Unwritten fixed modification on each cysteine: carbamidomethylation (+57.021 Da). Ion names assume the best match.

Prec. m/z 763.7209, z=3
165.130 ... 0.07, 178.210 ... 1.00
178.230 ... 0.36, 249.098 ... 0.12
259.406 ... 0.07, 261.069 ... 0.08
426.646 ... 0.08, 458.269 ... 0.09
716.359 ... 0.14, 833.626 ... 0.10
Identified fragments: y6 (716.359) | b2 (249.098)
Putative peptide: [Gln->pyro-Glu]-QHVIDGEK[GG]TIIQNPTDQQK, 0.60
Measured neutral mass: 2288.141 Da

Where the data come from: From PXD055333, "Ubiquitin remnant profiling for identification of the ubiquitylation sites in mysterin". Taxonomy: Homo sapiens. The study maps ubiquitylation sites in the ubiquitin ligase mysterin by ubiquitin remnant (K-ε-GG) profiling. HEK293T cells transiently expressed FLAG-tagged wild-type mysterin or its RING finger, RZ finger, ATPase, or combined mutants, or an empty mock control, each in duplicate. Sample conditions: strain: HEK293T; material: cells; extract: K-ε-GG ubiquitin remnant peptide enrichment. The protein sample was treated with trypsin for digestion. The instrument in this experiment was Orbitrap Fusion Lumos; ions were fragmented by HCD.